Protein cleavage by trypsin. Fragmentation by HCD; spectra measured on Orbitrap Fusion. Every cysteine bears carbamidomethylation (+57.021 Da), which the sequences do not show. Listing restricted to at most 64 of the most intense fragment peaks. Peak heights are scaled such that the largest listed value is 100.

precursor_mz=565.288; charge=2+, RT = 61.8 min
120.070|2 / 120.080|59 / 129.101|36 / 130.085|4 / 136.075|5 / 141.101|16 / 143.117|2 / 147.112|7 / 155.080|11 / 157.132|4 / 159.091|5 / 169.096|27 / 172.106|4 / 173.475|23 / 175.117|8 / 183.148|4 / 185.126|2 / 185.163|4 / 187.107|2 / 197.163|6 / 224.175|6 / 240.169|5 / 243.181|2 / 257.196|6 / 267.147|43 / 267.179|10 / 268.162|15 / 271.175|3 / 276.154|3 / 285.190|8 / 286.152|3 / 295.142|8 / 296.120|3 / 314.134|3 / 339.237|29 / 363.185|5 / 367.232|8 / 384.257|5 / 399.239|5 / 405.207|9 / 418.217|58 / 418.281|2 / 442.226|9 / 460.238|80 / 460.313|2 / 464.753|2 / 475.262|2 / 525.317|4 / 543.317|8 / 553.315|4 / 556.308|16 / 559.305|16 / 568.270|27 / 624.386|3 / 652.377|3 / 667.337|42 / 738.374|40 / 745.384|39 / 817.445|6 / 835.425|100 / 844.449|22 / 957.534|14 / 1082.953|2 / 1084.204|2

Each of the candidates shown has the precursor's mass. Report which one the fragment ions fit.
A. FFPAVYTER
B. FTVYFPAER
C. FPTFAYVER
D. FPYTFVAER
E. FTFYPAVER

FFPAVYTER, candidate A.

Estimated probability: 0.99
Peak assignments:
mz,ion
175.117,y1
405.207,y3
568.270,y4
667.337,y5
738.374,y6
835.425,y7
418.217,y7^2
295.142,b2
286.152,y2-H2O
267.147,a2
141.101,internal PA-CO
169.096,internal PA
268.162,internal PAV
120.080,imm(F)
136.075,imm(Y)